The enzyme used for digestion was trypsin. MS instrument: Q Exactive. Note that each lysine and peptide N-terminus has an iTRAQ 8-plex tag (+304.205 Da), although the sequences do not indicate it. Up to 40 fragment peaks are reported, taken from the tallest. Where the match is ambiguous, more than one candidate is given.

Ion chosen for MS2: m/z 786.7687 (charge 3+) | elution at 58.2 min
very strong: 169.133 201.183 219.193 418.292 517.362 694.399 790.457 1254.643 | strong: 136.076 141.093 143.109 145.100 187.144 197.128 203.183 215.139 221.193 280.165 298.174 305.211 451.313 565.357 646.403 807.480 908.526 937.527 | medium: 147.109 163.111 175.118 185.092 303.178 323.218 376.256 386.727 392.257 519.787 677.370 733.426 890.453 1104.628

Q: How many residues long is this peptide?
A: Length: 16 residues.

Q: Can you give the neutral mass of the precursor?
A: Using (m/z − 1.00728) × 3, the mass is 2357.284 Da.

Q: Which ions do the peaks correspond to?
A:
b9: 1254.643
b1: 418.292
PV-CO internal: 169.133
y3: 694.399
b5: 790.457
b2: 517.362
PVT-H2O internal: 280.165
y2: 565.357
y5: 908.526
TI-CO internal: 187.144
b6: 937.527
y1: 451.313
b3: 646.403
PV internal: 197.128
whole tag: 305.211
y4: 807.480
PVT internal: 298.174
TI internal: 215.139
b4: 733.426
y3-NH3: 677.370

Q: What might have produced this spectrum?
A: LVESGFTTDPVTIENK (almost certain)

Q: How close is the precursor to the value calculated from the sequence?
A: The computed m/z is 786.7719; the error is therefore -4.1 ppm.

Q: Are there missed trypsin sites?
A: No missed sites.

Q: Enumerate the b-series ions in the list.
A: b1, b2, b3, b4, b5, b6 and b9.

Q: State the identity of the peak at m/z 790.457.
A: m/z 790.457 = b5; the first 5 residues (LVESG), charge 1+.